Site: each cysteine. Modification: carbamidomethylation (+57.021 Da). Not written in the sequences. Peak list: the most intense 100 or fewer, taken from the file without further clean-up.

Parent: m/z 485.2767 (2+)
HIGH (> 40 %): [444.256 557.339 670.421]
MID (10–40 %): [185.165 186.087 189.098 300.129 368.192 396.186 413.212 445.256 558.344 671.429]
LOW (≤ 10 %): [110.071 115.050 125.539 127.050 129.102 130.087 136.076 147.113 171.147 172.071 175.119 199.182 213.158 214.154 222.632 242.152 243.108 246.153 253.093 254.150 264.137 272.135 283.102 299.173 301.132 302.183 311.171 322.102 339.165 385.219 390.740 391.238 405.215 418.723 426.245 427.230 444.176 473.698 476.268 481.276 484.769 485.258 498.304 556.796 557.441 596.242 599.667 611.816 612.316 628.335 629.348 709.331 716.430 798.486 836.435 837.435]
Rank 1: GGGQIIPTAR - 99%
Calculated monoisotopic mass: 968.5403 Da
Cleavages seen: 7 of 9
Observed mass: 968.539 Da
Peak annotations: y1 at 175.119; y2 at 246.153; y4 at 444.256; y5 at 557.339; y6 at 670.421; y7 at 798.486; b2 at 115.050; b3 at 172.071; b4 at 300.129; b5 at 413.212; y4-H2O at 426.245; y4-NH3 at 427.230; y7-H2O++ at 390.740; b4-NH3 at 283.102; b5-NH3 at 396.186; a4 at 272.135; a5 at 385.219; p-H2O++ at 476.268; GQ internal at 186.087; QI-CO internal at 214.154; QI internal at 242.152; GGQ internal at 243.108; GQI internal at 299.173; b4 13C at 301.132; y7-H2O++ 13C at 391.238; y4 13C at 445.256; y5 13C at 558.344; y6 13C at 671.429

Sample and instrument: The biological material was derived from Cricetulus griseus. Experimental condition: strain: CHO-K1 (monoclonal antibody producing); material: cells; medium: SFM-II; treatment: 37 °C (no shift). The protease here was trypsin. Peptides were fragmented with HCD and the spectra were recorded on Orbitrap Eclipse.